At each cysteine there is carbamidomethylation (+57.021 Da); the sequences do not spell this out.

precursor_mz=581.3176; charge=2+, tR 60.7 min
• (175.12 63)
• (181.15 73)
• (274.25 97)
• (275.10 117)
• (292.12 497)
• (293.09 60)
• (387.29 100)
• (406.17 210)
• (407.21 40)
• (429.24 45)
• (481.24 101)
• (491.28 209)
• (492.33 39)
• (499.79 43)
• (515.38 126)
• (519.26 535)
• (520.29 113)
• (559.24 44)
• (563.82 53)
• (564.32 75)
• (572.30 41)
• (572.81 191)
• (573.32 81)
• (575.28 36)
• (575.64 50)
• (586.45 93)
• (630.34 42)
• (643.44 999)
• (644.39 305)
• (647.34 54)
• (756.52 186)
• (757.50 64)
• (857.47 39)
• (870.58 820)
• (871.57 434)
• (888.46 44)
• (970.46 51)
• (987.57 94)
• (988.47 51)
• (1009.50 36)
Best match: YQNIGAQLVR - high
PTMs: none
Chemical formula: C51H84N16O15
Bonds covered: 9 of 9
From protein: Uncharacterized protein (AB1Y20_020733, A0AB34JW33)
Species: Prymnesium parvum
Precursor neutral mass: 1160.621 Da
Labelled peaks:
- 175.12: y1
- 274.25: y2
- 275.10: b2-NH3
- 292.12: b2
- 387.29: y3
- 406.17: b3
- 407.21: b3 isotope
- 491.28: a4
- 499.79: y9^2
- 515.38: y4
- 519.26: b4
- 520.29: b4 isotope
- 559.24: b5-NH3
- 572.30: parent-H2O^2
- 586.45: y5
- 630.34: b6-NH3
- 643.44: y6
- 644.39: y6 isotope
- 647.34: b6
- 756.52: y7
- 870.58: y8
- 871.57: y8 isotope
- 888.46: b8
- 970.46: b9-NH3
- 987.57: b9
- 988.47: b9 isotope

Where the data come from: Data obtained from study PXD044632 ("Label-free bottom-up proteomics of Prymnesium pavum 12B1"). The sample under study is from Prymnesium parvum. Sample conditions: strain: 12B1; material: lyophilized cell pellet; extract: tryptic peptides (urea/SDS lysate). The proteins were cleaved with trypsin. Fragmentation by CID; spectra measured on Orbitrap Fusion. Fragment masses are of low resolution, good to about 0.5 m/z.